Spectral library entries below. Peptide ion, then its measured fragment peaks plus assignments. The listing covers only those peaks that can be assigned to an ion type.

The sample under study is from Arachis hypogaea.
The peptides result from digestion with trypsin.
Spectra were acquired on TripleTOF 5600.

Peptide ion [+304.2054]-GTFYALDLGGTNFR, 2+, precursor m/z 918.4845
175.119	2	y1
305.211	1	intact tag
362.231	4	b1
419.210	1	y3-17
435.282	1	a2
445.269	2	b2-18
463.278	3	b2
610.354	3	b3
651.318	2	y6
745.417	2	a4
764.410	15	y7
773.423	2	b4
844.458	3	b5
879.427	3	y8
957.518	2	b6
992.525	1	y9
1063.535	1	y10
1072.562	6	b7
1226.608	3	y11
1299.683	1	b10
1373.688	2	y12
1474.733	1	y13
1835.962	100	precursor
Match probability: 99%

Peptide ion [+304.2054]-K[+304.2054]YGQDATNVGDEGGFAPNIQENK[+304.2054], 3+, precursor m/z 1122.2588
451.312	41	y1
543.328	13	b4^2
565.356	45	y2
573.822	13	y7^2
600.820	18	y8-17^2
676.402	10	y3-18
678.378	10	b7-17^2
686.879	21	b7^2
737.504	36	b1
743.919	41	b8^2
822.468	47	y4
879.476	26	b11^2
900.567	20	b2
935.539	28	y5
963.509	13	b13-18^2
1001.027	23	b14^2
1074.529	18	b15^2
1110.053	23	b16^2
1146.630	100	y7
1200.661	27	y8-17
1200.694	46	b5
1217.683	39	y8
1271.703	21	b6
1344.756	13	a7
1354.773	11	b7-18
1364.770	13	y9
1372.773	13	b7
1478.789	13	y11
1486.799	11	b8
1585.871	43	b9
Match probability: 99%